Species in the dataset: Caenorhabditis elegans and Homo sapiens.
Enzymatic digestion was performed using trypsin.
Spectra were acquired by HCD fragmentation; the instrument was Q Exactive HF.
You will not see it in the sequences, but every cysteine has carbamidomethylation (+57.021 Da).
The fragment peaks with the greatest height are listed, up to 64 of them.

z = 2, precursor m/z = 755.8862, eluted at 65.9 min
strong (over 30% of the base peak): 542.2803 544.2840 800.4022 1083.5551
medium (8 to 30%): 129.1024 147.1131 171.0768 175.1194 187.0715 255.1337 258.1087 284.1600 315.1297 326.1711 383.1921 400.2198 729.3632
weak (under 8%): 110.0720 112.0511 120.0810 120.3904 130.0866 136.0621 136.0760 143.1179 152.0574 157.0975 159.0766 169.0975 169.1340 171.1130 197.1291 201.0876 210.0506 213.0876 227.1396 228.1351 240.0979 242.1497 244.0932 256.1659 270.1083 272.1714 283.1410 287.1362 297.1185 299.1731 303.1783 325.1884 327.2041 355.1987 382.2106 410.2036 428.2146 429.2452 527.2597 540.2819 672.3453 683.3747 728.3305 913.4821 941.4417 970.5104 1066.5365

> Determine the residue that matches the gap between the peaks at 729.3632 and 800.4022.
Gap: 71.0390 | Match: alanine (A) | Residue mass: 71.0371

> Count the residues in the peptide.
17 amino acid residues.

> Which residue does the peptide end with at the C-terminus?
R, that is, arginine.

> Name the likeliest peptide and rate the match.
GEAGLP[Oxidation]GIAGQPGSGAR
Estimated probability: 90%

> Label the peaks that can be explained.
ion	m/z
y1	175.1194
y3	303.1783
y6	544.2840
y7	672.3453
y8	729.3632
y9	800.4022
y10	913.4821
y11	970.5104
y12	1083.5551
y12(2+)	542.2803
b2	187.0715
b3	258.1087
b4	315.1297
b5	428.2146
y6-17	527.2597
y12-17	1066.5365
b3-18	240.0979
b4-18	297.1185
b5-18	410.2036
a2	159.0766
a4	287.1362
a5	400.2198
GL-28 internal	143.1179
P[Oxidation]G internal	171.0768
GL internal	171.1130
EA internal	201.0876
LP[Oxidation] internal	227.1396
AGL internal	242.1497
GQP internal	283.1410
GLP[Oxidation] internal	284.1600
GIAG internal	299.1731
AGLP[Oxidation] internal	355.1987
P[Oxidation]GIAGQ internal	540.2819